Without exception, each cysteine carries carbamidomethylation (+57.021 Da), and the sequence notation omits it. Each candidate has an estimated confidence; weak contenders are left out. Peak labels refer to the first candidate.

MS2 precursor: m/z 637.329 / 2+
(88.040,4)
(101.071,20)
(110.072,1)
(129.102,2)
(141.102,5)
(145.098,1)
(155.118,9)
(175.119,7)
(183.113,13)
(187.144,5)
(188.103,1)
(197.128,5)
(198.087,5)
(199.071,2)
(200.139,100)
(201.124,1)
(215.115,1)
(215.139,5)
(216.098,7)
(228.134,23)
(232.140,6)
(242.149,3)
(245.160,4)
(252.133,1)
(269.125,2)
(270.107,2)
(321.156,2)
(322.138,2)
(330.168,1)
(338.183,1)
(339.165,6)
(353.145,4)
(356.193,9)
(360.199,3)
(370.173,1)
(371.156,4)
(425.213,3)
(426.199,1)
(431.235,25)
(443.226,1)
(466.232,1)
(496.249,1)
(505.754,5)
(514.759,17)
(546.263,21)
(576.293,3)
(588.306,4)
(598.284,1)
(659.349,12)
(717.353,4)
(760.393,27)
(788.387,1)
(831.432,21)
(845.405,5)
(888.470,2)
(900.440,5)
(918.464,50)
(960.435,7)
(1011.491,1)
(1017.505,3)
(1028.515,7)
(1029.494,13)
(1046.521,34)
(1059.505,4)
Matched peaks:
m/z 200.139: a2
m/z 918.464: y9
m/z 1046.521: y10
m/z 760.393: y7
m/z 431.235: y4
m/z 228.134: b2
m/z 546.263: y5
m/z 831.432: y8
m/z 101.071: imm. Q
m/z 514.759: y10-H2O^2+
m/z 1029.494: y10-NH3
m/z 659.349: y6
m/z 356.193: b3
m/z 1028.515: y10-H2O
m/z 175.119: y1
m/z 216.098: QS internal
m/z 232.140: y2
m/z 339.165: b3-NH3
m/z 215.139: TL internal
m/z 197.128: TL-H2O internal
m/z 198.087: QS-H2O internal
m/z 187.144: TL-CO internal
m/z 88.040: imm. D
m/z 242.149: IQ internal
m/z 360.199: y3
m/z 425.213: b4-H2O
m/z 598.284: b6-NH3
m/z 443.226: b4
m/z 496.249: b5-H2O
m/z 330.168: TLD internal
m/z 215.115: y2-NH3
m/z 426.199: b4-NH3
m/z 338.183: b3-H2O
m/z 188.103: QS-CO internal
Top candidate: NIQSATLDAQGR
Estimated confidence: 99%
Alternatives: none close
Elemental formula: C51H88N18O20 | Monoisotopic mass: 1272.6422 Da | Bond coverage: 10 of 11 | From protein: Glucose / sorbosone dehydrogenase (CCNA_01575, A0A0H3C7S1) | Measured neutral mass: 1272.643 Da | Stretches of unproven order: N1-I2

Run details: Species sampled: Caulobacter vibrioides. Recorded for this sample: strain: NA1000 derivative; material: cells; extract: anti-FLAG co-immunoprecipitation after formaldehyde crosslinking. The sample was digested using trypsin. Acquired on Q Exactive Plus with HCD.